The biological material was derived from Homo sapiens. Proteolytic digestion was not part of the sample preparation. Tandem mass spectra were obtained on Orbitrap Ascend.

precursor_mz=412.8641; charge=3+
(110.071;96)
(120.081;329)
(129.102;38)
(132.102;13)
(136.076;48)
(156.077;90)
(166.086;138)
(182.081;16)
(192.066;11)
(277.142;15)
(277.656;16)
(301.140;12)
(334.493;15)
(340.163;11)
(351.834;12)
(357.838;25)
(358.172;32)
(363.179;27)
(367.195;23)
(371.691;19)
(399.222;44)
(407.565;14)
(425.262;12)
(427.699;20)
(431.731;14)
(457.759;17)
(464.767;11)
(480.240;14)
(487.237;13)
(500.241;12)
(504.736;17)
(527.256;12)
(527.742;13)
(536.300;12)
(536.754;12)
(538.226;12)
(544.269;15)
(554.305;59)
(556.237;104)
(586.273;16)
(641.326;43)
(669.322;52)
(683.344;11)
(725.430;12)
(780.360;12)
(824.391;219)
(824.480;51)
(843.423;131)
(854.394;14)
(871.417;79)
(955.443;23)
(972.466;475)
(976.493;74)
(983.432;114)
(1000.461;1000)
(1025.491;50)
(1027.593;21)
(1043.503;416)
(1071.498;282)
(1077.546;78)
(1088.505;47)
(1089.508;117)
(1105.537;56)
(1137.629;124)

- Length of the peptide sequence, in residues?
  The peptide has 9 residues.

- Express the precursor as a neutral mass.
  M = (m/z − 1.00728) × 3 = 1235.570 Da.

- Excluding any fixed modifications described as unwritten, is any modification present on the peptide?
  No reportable modification.

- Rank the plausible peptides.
  HRYEREEAF (0.99)

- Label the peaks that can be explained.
  imm. H (110.071), imm. F (120.081), imm. Y (136.076), y1 (166.086), b2-NH3 (277.142), b5-NH3 2+ (363.179), b5 2+ (371.691), b6-NH3 2+ (427.699), b8-NH3 2+ (527.742), b4 (586.273), y6 (780.360), a6 (843.423), b6-NH3 (854.394), b6 (871.417), a7 (972.466), b7-NH3 (983.432), b7 (1000.461), a8 (1043.503), b8 (1071.498)

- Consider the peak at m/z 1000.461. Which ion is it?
  Peak at m/z 1000.461, assigned b7: the first 7 residues (HRYEREE), charge 1+.